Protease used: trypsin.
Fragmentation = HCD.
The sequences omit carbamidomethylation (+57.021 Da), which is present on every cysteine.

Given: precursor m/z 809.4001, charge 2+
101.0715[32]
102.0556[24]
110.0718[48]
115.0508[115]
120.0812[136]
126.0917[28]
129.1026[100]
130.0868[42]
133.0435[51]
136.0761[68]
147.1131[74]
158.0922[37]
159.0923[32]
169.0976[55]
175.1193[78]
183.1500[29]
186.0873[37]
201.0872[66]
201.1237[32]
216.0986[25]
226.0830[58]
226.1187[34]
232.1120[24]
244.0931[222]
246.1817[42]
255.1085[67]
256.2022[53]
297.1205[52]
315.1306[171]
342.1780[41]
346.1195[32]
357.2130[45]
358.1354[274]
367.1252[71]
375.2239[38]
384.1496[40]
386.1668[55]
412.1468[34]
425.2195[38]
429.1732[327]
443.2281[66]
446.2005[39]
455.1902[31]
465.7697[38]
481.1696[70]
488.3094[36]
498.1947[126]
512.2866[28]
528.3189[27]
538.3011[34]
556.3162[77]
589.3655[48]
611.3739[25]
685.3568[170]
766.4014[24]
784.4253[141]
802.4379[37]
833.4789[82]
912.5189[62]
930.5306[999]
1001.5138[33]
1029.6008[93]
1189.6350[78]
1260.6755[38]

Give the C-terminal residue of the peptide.
Lysine, i.e. K.

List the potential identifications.
[Carbamyl]-AENACVPPFTIEVK
How sure: 99%

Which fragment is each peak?
ion	m/z
imm E	102.0556
b1	115.0508
imm F	120.0812
y1-H2O	129.1026
y1-NH3	130.0868
imm C(cam)	133.0435
y1	147.1131
int. NA-CO	158.0922
int. NA	186.0873
a2	216.0986
b2-H2O	226.0830
b2	244.0931
y2	246.1817
int. ENA-H2O	297.1205
int. ENA	315.1306
int. NAC	346.1195
y3-H2O	357.2130
b3	358.1354
y3	375.2239
b4-NH3	412.1468
b4	429.1732
int. PPFT	443.2281
y8++	465.7697
y4	488.3094
int. PPFTI	556.3162
int. PPFTIE	685.3568
y7	833.4789
y8-H2O	912.5189
y8	930.5306
y9	1029.6008
y10	1189.6350
y11	1260.6755

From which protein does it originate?
Glycine amidinotransferase, mitochondrial (GATM, P50440), residues 83 to 96.

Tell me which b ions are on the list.
b1, b2, b3 and b4.

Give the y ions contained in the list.
y1, y2, y3, y4, y7, y8, y9, y10 and y11.

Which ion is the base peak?
The ion y8 accounts for m/z 930.5306: the last 8 residues (PPFTIEVK), charge 1+.